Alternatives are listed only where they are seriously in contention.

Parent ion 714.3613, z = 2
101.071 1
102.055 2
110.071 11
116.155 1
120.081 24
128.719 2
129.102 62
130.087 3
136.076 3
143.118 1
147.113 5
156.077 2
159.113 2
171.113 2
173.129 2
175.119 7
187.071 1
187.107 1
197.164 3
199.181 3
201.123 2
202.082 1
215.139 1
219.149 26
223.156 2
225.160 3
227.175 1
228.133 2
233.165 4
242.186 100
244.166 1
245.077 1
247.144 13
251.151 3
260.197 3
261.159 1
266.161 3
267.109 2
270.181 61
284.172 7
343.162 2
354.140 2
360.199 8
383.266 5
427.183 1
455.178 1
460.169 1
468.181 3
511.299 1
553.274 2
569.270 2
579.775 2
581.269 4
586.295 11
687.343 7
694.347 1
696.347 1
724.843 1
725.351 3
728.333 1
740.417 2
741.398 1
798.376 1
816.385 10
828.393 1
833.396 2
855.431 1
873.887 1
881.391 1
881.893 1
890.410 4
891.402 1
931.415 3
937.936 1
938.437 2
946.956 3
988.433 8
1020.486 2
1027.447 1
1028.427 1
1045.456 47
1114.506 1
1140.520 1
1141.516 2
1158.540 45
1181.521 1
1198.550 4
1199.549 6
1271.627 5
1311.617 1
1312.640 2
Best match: (cam)-VLIGGDETPEGQR
How sure: 75%
Other candidates: something else (25%)
Observed mass: 1426.708 Da
Explained peaks:
Imm-Q 101.071
Imm-E 102.055
a1 129.102
IG-CO internal 143.118
IG internal 171.113
y1 175.119
EG internal 187.071
LI-CO internal 199.181
LI internal 227.175
IGG internal 228.133
a2 242.186
DE internal 245.077
b2 270.181
IGGD internal 343.162
y3 360.199
b3 383.266
y5-NH3 569.270
y11^2+ 579.775
y5 586.295
y6 687.343
y7-H2O 798.376
y7 816.385
y8 931.415
y9 988.433
y10-H2O 1027.447
y10-NH3 1028.427
y10 1045.456
y11-H2O 1140.520
y11-NH3 1141.516
y11 1158.540
y12 1271.627

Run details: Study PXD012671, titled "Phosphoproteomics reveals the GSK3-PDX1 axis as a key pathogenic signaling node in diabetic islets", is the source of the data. The study's record names Homo sapiens and Mus musculus. The sample: material: pancreatic islets. Proteolysis: trypsin. Setup: Q Exactive, HCD.